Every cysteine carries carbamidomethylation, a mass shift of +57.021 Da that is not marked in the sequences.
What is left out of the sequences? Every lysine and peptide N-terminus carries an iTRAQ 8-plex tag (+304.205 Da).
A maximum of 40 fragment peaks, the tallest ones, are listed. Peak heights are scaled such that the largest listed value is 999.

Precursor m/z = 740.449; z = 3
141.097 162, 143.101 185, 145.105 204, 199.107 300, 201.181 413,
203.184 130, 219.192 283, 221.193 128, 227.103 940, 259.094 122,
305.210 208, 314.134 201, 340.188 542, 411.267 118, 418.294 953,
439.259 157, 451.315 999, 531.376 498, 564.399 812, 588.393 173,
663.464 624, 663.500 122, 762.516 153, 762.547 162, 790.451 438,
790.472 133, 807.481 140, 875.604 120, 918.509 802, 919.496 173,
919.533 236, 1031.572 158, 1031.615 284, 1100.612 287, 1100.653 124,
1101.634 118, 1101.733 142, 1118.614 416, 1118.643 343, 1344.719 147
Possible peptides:
  LLGSDQLSPELVVLK, very high, 99%
Modifications: only the fixed ones
Chemical formula: C87[13C]14H175N23[15N]2O29
Theoretical neutral mass: 2218.3398 Da
Share of listed intensity explained: 58%
Bonds covered: 12 of 14
Peak labels: y1 = 451.315, b1 = 418.294, y2 = 564.399, b6 = 918.509, y3 = 663.464, b2 = 531.376, b5 = 790.451, b8 = 1118.643, b8-H2O = 1100.612, b7 = 1031.615, whole tag = 305.210, internal SPE = 314.134, b3 = 588.393, y4 = 762.547, b10 = 1344.719, y7 = 1101.733, y12-H2O++ = 807.481, y5 = 875.604

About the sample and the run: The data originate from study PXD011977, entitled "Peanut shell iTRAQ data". This sample is of Arachis hypogaea origin. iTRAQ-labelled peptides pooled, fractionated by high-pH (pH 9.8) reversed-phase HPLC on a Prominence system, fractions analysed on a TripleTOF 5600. Conditions of this sample: run type: fraction series; material: shell; extract: high-pH reversed-phase peptide fraction; itraq channels: mixed treatment conditions. Digestion protease: trypsin. The mass spectrometer used for acquisition was TripleTOF 5600.